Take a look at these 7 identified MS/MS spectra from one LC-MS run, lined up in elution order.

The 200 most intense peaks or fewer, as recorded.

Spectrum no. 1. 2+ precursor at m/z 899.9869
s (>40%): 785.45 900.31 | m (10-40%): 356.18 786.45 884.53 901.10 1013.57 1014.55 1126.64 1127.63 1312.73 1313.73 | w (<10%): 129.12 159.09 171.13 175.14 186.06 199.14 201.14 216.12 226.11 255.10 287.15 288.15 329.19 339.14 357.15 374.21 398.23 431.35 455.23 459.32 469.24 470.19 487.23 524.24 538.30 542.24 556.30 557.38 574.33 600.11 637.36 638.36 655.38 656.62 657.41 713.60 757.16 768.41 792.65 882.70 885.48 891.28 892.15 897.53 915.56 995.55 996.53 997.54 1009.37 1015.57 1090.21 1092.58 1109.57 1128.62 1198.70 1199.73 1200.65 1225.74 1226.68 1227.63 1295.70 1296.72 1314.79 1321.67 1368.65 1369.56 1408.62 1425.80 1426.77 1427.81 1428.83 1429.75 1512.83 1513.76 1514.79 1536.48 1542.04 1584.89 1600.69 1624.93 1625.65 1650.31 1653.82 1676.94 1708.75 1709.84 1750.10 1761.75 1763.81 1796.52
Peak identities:
mz,ion
175.14,y1
199.14,b2-NH3
216.12,b2
287.15,b3
356.18,b4-H2O
374.21,b4
431.35,y3
459.32,a5
469.24,b5-H2O
487.23,b5
542.24,y4-H2O
556.30,b6-H2O
574.33,b6
655.38,b7-H2O
713.60,y12(2+)
757.16,y13(2+)
785.45,y6
792.65,y14(2+)
884.53,y7
885.48,y7 iso1
891.28,precursor-H2O(2+)
897.53,b9-H2O
915.56,b9
995.55,y8-H2O
1013.57,y8
1109.57,y9-NH3
1126.64,y9
1127.63,y9 iso1
1225.74,y10
1226.68,y10 iso1
1295.70,y11-NH3
1296.72,y11-NH3 iso1
1312.73,y11
1313.73,y11 iso1
1425.80,y12
1426.77,y12 iso1
1624.93,b15
Match: TNASISVLEVPKEQQR
Probability: 99%
Mass error: +0.4 ppm; Organism: Mus musculus

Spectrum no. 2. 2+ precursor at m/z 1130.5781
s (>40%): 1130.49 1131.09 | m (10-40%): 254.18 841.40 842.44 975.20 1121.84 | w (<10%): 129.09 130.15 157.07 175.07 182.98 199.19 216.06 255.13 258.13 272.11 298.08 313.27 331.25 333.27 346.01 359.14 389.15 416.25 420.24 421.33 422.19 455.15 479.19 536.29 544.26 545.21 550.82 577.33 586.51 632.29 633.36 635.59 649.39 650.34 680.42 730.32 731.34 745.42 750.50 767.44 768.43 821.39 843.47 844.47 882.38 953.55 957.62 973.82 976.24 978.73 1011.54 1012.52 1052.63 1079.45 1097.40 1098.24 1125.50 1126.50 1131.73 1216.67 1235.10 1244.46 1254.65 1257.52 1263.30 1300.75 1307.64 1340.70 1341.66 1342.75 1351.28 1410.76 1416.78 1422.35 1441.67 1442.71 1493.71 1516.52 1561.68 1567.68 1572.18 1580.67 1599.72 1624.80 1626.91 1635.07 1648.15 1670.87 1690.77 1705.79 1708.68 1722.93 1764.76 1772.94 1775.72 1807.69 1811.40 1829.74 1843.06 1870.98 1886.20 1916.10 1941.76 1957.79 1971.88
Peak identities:
mz,ion
157.07,y1-H2O
175.07,y1
545.21,b6-H2O
680.42,y6
745.42,b8-H2O
750.50,y7-NH3
767.44,y7
768.43,y7 iso1
882.38,y8
953.55,y9
1052.63,y10
1079.45,b11
1121.84,precursor-H2O(2+)
1307.64,b13
1410.76,y13
1493.71,b15
Match: IGSMSSVTSTKEVADSPPPLTR
Probability: 90%
Mass error: -0.0 ppm; Organism: Mus musculus

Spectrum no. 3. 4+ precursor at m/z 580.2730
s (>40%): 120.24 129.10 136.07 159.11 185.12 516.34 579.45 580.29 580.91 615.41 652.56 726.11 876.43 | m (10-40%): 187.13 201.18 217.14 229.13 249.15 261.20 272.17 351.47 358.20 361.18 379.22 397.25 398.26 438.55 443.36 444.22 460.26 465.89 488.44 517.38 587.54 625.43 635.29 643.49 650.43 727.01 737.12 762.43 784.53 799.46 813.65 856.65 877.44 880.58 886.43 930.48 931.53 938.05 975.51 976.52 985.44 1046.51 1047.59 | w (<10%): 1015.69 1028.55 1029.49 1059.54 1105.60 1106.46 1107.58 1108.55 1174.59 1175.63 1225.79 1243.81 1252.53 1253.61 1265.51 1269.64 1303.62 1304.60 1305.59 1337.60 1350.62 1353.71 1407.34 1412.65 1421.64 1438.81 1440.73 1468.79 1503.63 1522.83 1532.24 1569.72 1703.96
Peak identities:
mz,ion
120.24,Imm-F
129.10,y1-H2O
136.07,Imm-Y
261.20,y2
361.18,b8(2+)
398.26,y3
444.22,b5
465.89,y8(2+)
587.54,y10(2+)
625.43,y5
643.49,y11-H2O(2+)
652.56,y11(2+)
726.11,y12(2+)
799.46,y13(2+)
856.65,y15(2+)
930.48,y8
938.05,y16(2+)
985.44,y17-H2O(2+)
1015.69,b10
1059.54,y9
1174.59,y10
1303.62,y11
1304.60,y11 iso1
Match: GGESIYGGFFEDESFAVKHNK
Probability: 99%
Mass error: -1.0 ppm; Organism: Mus musculus

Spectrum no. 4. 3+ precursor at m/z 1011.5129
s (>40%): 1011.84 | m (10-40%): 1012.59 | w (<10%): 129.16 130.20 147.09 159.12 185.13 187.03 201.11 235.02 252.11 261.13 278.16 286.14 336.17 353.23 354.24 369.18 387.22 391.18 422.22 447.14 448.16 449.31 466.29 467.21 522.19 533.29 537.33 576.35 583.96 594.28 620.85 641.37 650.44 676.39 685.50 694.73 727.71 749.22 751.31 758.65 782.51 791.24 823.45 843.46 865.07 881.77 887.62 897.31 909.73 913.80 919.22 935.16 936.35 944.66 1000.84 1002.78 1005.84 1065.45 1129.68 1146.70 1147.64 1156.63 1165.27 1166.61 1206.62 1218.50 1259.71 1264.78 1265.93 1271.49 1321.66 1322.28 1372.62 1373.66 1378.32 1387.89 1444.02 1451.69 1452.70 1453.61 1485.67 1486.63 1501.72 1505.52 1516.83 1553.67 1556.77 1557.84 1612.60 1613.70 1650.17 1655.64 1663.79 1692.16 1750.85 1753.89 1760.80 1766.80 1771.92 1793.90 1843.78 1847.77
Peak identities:
mz,ion
147.09,y1
261.13,y2-NH3
278.16,y2
391.18,y3
576.35,y5
620.85,b10(2+)
641.37,b5
694.73,y12(2+)
823.45,b13(2+)
881.77,b22(3+)
887.62,b14(2+)
897.31,y15(2+)
919.22,b23(3+)
935.16,b15-H2O(2+)
1000.84,b16(2+)
1005.84,precursor-H2O(3+)
1065.45,b17(2+)
1129.68,b18(2+)
1146.70,y10
1147.64,y10 iso1
1165.27,b19(2+)
1259.71,y11
1264.78,b21(2+)
1321.66,b22(2+)
1378.32,b23(2+)
1387.89,y12
1444.02,b24(2+)
1663.79,y14
Match: RQNLEHYNGKEFEKLLEEAQANIMK
Probability: 99%
Mass error: -0.6 ppm

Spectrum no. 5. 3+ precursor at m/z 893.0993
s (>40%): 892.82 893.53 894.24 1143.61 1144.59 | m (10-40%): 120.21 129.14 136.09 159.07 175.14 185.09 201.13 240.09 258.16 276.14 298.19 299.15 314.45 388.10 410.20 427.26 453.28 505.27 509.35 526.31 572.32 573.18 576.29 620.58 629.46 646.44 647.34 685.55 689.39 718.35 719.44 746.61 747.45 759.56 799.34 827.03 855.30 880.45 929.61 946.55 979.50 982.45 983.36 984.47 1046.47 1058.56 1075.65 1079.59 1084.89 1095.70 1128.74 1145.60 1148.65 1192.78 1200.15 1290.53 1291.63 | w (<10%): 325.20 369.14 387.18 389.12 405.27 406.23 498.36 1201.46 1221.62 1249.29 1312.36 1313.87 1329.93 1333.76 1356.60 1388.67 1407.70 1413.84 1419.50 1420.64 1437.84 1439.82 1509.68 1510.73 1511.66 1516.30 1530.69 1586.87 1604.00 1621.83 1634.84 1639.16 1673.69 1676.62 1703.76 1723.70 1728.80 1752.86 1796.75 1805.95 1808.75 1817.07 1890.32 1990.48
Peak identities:
mz,ion
120.21,Imm-F
129.14,y1-H2O
258.16,y2-H2O
276.14,y2
299.15,b3
387.18,y3-NH3
410.20,b4-NH3
427.26,b4
498.36,a5
509.35,b5-NH3
526.31,b5
572.32,y11(2+)
576.29,y5
647.34,y6
685.55,b12-H2O(2+)
718.35,y7
719.44,y7 iso1
855.30,b8
984.47,b9-H2O
1046.47,y10
1128.74,b21-H2O(2+)
1143.61,y11
1144.59,y11 iso1
1192.78,b22-H2O(2+)
1201.46,b22(2+)
1290.53,y12
1291.63,y12 iso1
1419.50,y13
Match: QGIQVNSQFQQEFPSLQAAGDQEK
Probability: 99%
Mass error: -0.7 ppm; Organism: Mus musculus

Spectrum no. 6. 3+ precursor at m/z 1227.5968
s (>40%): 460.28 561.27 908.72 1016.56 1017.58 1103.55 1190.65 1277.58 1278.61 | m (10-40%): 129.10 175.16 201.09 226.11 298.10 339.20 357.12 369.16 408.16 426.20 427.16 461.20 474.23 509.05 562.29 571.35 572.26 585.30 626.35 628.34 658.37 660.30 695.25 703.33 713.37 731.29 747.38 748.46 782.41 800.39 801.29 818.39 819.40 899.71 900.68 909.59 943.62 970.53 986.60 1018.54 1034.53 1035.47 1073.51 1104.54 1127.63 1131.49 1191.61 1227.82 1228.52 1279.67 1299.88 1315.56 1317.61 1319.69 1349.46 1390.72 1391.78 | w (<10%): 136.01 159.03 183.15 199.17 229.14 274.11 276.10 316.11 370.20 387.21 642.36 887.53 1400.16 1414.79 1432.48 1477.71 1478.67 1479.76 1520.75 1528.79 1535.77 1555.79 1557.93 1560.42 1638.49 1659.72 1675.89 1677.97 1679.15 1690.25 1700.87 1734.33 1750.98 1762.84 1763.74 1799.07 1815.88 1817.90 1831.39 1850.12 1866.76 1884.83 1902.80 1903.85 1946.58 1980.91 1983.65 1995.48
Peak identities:
mz,ion
175.16,y1
201.09,a2
229.14,b2
276.10,y2
298.10,b3-H2O
316.11,b3
369.16,b4-H2O
387.21,b4
460.28,y4
461.20,y4 iso1
474.23,b5
509.05,y10(2+)
561.27,y5
562.29,y5 iso1
585.30,b6-H2O
642.36,y6-H2O
660.30,y6 or b7
703.33,a8
713.37,b8-H2O
731.29,b8
747.38,y7
748.46,y7 iso1
800.39,y8-H2O or b9-H2O
818.39,y8 or b9
908.72,y18(2+)
1016.56,y10
1017.58,y10 iso1
1073.51,b12
1103.55,y11
1104.54,y11 iso1
1190.65,y12
1191.61,y12 iso1
1277.58,y13
1278.61,y13 iso1
1317.61,b14
1390.72,y14
1477.71,y15
1478.67,y15 iso1
Match: DISASEGASPASLMAMGTTSPQLSLSSSPTASVTPSTR
Probability: 99%
Mass error: +3.5 ppm; Organism: Mus musculus

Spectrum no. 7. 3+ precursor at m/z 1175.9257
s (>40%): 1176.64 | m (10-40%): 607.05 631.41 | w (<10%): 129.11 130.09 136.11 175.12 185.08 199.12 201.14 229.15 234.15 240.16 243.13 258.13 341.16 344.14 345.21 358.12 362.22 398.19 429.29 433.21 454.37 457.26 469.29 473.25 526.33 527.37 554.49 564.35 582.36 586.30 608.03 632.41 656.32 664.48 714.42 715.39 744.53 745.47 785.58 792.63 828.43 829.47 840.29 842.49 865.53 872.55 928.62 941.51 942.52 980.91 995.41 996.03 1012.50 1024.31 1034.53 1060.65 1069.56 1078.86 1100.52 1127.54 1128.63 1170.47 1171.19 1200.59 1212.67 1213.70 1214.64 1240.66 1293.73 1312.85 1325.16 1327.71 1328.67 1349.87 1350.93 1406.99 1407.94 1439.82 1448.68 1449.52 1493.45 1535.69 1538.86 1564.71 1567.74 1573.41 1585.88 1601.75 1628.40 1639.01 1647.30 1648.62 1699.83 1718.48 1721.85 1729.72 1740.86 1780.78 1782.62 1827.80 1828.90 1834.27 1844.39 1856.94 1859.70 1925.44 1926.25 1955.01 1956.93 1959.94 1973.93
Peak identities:
mz,ion
201.14,a2
229.15,b2
234.15,y2
344.14,b3
358.12,b6(2+)
362.22,y3
429.29,a4
433.21,y4
457.26,b4
564.35,b10(2+)
586.30,b5
607.05,y11(2+)
631.41,y6
632.41,y6 iso1
664.48,y12(2+)
714.42,b6
744.53,y7
745.47,y7 iso1
785.58,y14(2+)
828.43,b7
872.55,y8
941.51,b8
942.52,b8 iso1
980.91,y27(3+)
1012.50,b9
1034.53,b19-H2O(2+)
1100.52,b20(2+)
1127.54,b10
1200.59,y22(2+)
1212.67,y11
1240.66,b11
1327.71,y12
1328.67,y12 iso1
1349.87,y25(2+)
1406.99,y26(2+)
1448.68,b26(2+)
1956.93,b18
Match: IDDLEKNIADLMTQAGVEELDPENKIPTAQKS
Probability: 99%
Mass error: -0.1 ppm; Organism: Mus musculus

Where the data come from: The sample was obtained from Mus musculus. The study examines the order of chromatin and transcription changes during X chromosome loss of activity, induced by doxycycline-driven Xist expression in female mouse embryonic stem cells. To find HDAC3 interaction partners, anti-FLAG immunoprecipitations from endogenously 3xFLAG-tagged HDAC3 cells were compared with untagged parental cells by label-free mass spectrometry, in five replicates each. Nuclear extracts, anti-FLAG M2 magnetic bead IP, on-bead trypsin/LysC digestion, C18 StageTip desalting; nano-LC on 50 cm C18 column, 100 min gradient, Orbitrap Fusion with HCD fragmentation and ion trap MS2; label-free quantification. The sample: strain: TX1072 female embryonic stem cell line or derived clone; material: embryonic stem cell nuclear extract; extract: anti-FLAG immunoprecipitation, on-bead digest. Protease: trypsin. Instrument used: Orbitrap Fusion. Fragmentation used: HCD. Expect fragment mass errors of up to 0.5 m/z.